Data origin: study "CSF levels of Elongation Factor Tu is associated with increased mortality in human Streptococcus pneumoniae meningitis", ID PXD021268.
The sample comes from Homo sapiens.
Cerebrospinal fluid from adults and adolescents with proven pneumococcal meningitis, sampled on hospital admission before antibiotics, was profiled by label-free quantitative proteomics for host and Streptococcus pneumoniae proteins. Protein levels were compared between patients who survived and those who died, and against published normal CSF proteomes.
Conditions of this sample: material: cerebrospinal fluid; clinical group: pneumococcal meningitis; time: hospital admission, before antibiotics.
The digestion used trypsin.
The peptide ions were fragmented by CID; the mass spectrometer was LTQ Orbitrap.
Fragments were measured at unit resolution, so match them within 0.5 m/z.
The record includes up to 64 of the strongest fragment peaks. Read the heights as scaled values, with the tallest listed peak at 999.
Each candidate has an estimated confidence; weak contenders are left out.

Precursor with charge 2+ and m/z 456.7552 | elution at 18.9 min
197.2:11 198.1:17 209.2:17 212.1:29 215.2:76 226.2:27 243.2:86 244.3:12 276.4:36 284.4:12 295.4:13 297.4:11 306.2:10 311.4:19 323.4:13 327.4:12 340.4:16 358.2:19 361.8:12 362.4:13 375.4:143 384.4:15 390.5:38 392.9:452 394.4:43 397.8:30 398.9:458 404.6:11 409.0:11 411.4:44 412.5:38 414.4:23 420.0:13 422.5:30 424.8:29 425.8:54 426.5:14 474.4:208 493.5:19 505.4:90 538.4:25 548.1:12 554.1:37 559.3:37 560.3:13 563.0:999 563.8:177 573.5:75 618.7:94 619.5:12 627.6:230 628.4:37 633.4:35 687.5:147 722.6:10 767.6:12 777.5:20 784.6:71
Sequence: (+57.02)-APNVVVTR
Chance of being right: 80%
Close rivals: something unlisted (prob. 20%)
Measured neutral mass: 911.496 Da
Annotation: 226.2 is b2; 276.4 is y2; 375.4 is y3; 392.9 is y7 2+; 411.4 is a4; 474.4 is y4; 538.4 is b5; 573.5 is y5; 687.5 is y6; 784.6 is y7